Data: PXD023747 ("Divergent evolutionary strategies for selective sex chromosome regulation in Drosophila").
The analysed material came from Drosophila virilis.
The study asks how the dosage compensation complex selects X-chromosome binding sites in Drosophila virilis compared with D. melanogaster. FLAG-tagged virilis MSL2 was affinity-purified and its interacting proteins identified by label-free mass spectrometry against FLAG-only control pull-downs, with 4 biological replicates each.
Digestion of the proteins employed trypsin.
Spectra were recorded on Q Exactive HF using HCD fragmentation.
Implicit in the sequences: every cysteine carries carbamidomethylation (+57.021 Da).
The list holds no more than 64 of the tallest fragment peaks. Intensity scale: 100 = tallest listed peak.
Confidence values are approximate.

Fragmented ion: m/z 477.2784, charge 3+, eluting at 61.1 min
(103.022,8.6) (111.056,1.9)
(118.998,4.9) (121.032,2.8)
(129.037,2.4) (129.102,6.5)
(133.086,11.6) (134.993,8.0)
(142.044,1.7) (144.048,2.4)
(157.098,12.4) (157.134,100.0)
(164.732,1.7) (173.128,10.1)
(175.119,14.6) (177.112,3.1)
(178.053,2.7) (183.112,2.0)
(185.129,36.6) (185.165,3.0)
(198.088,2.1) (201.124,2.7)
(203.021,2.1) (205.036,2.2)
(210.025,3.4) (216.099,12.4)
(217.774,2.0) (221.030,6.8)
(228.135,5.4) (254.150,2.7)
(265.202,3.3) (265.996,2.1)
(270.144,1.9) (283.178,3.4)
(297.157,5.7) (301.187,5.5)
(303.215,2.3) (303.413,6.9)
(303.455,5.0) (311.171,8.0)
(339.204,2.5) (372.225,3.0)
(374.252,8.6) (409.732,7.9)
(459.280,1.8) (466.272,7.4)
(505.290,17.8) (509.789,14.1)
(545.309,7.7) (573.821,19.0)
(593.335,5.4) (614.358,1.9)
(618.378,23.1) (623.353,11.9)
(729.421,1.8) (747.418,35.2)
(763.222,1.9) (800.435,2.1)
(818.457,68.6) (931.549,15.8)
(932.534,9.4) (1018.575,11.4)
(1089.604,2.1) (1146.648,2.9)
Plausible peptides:
- AIVGASLAEIMAKR (prob. 99%)
Modifications: none
Molecular formula: C62H112N18O18S
Mass error: +0.8 ppm
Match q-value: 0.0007
From protein: Large ribosomal subunit protein eL24 (Dvir\GJ18129, B4M8I6)
Position in protein: 81-94
Species: Drosophila virilis
Neutral mass: 1428.813 Da
Matched peaks:
129.102 VG-CO internal
157.098 VG internal
157.134 a2
173.128 SL-CO internal
175.119 y1
183.112 SL-H2O internal
185.129 b2
198.088 GAS-H2O internal
201.124 SL internal
216.099 GAS internal
228.135 VGA internal
303.215 y2
374.252 y3
409.732 y7(2+)
466.272 y8(2+)
505.290 y4
509.789 y9(2+)
545.309 y10(2+)
573.821 y11(2+)
618.378 y5
623.353 y12(2+)
747.418 y6
818.457 y7
931.549 y8
1018.575 y9
1089.604 y10